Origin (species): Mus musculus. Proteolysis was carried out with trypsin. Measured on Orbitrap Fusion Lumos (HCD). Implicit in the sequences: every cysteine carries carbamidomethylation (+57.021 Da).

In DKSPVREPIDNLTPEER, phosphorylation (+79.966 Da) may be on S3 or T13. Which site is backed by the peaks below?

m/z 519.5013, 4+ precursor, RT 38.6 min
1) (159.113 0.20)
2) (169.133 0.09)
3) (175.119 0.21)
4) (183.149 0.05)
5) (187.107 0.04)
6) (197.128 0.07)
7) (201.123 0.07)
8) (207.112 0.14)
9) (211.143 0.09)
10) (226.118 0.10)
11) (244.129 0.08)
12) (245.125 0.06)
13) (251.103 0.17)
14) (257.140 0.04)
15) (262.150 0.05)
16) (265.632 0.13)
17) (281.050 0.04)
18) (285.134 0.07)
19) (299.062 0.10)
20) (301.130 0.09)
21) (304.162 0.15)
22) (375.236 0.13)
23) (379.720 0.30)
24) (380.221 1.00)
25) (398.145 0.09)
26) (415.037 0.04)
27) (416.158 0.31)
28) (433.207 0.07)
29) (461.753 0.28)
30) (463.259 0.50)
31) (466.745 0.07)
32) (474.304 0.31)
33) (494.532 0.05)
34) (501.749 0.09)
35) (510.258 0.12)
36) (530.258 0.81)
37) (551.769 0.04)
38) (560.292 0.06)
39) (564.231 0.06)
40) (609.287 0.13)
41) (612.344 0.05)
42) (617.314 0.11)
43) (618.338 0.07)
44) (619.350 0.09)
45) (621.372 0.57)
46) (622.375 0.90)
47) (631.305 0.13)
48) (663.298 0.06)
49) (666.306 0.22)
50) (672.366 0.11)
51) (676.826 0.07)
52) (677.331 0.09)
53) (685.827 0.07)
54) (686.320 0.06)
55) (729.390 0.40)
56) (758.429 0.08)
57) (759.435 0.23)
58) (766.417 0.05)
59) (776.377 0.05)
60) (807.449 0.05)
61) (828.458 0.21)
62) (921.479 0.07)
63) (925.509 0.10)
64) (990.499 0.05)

The site is S3: DKS(ph)PVREPIDNLTPEER. With the modification on S3 there is a fit to b10²⁺ at 609.287, y5 at 631.305 and b11²⁺ at 666.306; with it on T13 there is not.

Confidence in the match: 0.99
Marked peaks: 530.258 y4 | 666.306 b11²⁺ | 175.119 y1 | 304.162 y2 | 631.305 y5 | 265.632 y4²⁺ | 609.287 b10²⁺ | 617.314 b11-H3PO4²⁺ | 226.118 b2-H2O | 244.129 b2 | 433.207 y3 | 560.292 b10-H3PO4²⁺ | 551.769 b9²⁺
Apparently also in the isolation window: DYHFVISR, 2+, precursor 518.77. Ions: 262.150 y2 | 375.236 y3 | 416.158 b3 | 474.304 y4 | 621.372 y5 | 758.429 y6